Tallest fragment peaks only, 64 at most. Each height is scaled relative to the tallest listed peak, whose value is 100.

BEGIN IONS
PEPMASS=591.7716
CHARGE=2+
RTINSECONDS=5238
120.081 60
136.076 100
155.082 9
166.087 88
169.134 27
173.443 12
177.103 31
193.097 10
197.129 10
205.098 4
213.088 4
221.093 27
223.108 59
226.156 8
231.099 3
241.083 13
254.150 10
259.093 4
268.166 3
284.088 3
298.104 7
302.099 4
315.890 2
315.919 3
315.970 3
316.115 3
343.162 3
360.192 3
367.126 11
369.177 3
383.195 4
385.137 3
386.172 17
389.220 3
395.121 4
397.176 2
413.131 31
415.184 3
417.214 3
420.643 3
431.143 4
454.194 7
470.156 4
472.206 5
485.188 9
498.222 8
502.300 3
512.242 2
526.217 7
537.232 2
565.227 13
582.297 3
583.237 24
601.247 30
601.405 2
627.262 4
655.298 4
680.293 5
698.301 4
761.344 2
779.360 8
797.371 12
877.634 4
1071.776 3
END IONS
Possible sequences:
  EEGDLGPVYGF: 99%
Mods: none
Precursor mass error: +3.9 ppm
Bond coverage: 8 of 10
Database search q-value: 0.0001
Precursor neutral mass: 1181.529 Da
Interpreted peaks: 166.087: y1 +F | 223.108: y2 +G | 386.172: y3 +Y | 582.297: y5 +PV | 259.093: b2 +EE | 316.115: b3 +G | 431.143: b4 +D | 601.247: b6 +LG | 698.301: b7 +P | 797.371: b8 +V | 205.098: y2-H2O | 241.083: b2-H2O | 298.104: b3-H2O | 413.131: b4-H2O | 526.217: b5-H2O | 583.237: b6-H2O | 680.293: b7-H2O | 779.360: b8-H2O | 231.099: a2 | 155.082: int. GP | 169.134: int. PV-CO | 193.097: int. YG-CO | 197.129: int. PV | 221.093: int. YG | 254.150: int. GPV | 268.166: int. LGP | 284.088: int. EGD-H2O | 302.099: int. EGD | 343.162: int. GDLG | 360.192: int. PVY | 383.195: int. DLGP | 415.184: int. EGDL | 417.214: int. GPVY | 120.081: imm(F) | 136.076: imm(Y)

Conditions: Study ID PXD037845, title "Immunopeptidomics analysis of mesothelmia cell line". The sample originates from Homo sapiens. Keep in mind that nobody digested this sample with a protease before measuring it. Instrument of acquisition: Orbitrap Fusion.